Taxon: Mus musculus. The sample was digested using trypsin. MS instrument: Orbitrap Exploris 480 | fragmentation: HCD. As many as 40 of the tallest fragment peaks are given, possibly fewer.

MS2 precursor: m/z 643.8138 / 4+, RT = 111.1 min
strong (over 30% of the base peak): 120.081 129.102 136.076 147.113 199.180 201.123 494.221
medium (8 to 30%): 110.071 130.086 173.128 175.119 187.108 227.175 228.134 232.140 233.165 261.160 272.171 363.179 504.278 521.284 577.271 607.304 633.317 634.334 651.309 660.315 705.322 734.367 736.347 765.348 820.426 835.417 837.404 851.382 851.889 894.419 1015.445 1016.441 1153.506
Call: EGLLHSSHISEELTTTTEIMMGR
ID confidence: good, 90%
Modifications: none; Theoretical neutral mass: 2571.2309 Da; Precursor error: -1.9 ppm; Matched intensity: 24%; Backbone bonds with an ion: 8 of 22; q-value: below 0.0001; Protein's organism: Mus musculus; Order not fixed by the main ion series: E1-E12, L13-T16
Annotation: 110.071 immonium H | 175.119 y1 | 232.140 y2 | 363.179 y3 | 494.221 y4 | 607.304 y5 | 651.309 b12-18(2+) | 660.315 b12(2+) | 736.347 y6 | 837.404 y7
Probably mixed in: KLFIGGLSFETTEESLR (3+), giving 504.278 y4 | 633.317 y5 | 734.367 y6 | 835.417 y7